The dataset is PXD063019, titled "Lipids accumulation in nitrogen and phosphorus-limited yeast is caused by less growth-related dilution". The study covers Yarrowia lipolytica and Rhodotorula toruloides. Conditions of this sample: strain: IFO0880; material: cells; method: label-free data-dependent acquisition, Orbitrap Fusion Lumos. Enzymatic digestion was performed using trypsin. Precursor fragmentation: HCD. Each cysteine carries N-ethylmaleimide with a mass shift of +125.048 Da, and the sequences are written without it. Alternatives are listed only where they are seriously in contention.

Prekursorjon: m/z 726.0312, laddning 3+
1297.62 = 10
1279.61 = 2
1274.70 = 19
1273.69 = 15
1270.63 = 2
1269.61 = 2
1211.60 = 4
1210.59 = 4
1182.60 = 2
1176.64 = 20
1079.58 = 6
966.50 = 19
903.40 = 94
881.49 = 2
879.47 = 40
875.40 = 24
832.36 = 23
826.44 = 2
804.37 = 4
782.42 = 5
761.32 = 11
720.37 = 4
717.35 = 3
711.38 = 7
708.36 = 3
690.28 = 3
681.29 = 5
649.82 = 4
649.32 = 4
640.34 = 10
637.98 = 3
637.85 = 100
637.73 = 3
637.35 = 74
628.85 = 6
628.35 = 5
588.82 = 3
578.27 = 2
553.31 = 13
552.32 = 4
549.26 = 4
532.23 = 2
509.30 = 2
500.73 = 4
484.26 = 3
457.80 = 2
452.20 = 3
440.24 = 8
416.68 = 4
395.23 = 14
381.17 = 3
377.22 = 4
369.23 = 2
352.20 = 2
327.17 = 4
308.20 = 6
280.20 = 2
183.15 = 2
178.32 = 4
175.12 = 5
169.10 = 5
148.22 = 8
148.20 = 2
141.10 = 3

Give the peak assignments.
| m/z | ion |
|---|---|
| 175.12 | y1 +R |
| 369.23 | y3 +PP |
| 553.31 | y5 +PS |
| 640.34 | y6 +S |
| 711.38 | y7 +A |
| 782.42 | y8 +A |
| 879.47 | y9 +P |
| 440.24 | y9^2 |
| 966.50 | y10 +S |
| 1079.58 | y11 +L |
| 1176.64 | y12 +P |
| 588.82 | y12^2 |
| 1273.69 | y13 +P |
| 637.35 | y13^2 |
| 532.23 | b4 |
| 690.28 | b6 +SA |
| 761.32 | b7 +A |
| 381.17 | b7^2 |
| 832.36 | b8 +A |
| 416.68 | b8^2 |
| 903.40 | b9 +A |
| 452.20 | b9^2 |
| 500.73 | b10^2 +P |
| 549.26 | b11^2 +P |
| 1210.59 | b12 +L |
| 1297.62 | b13 +S |
| 649.32 | b13^2 |
| 352.20 | y3-NH3 |
| 628.35 | y13-H2O^2 |
| 1279.61 | b13-H2O |
| 804.37 | a8 |
| 875.40 | a9 |
| 1182.60 | a12 |
| 141.10 | internal-AP-CO |
| 169.10 | internal-AP |
| 308.20 | internal-PPL |
| 327.17 | internal-SPAA |
| 395.23 | internal-PPLS |
| 628.85 | y13-H2O^2 13C |
| 637.85 | y13^2 13C |
| 649.82 | b13^2 13C |
| 1211.60 | b12 13C |
| 1274.70 | y13 13C |

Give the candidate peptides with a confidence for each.
MRDESAAAAPPLSPAASPSPPR
Estimated confidence: 99%
Alternative assignments: none in contention

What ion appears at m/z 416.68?
m/z 416.68, ion b8^2, the first 8 residues (MRDESAAA), charge 2+.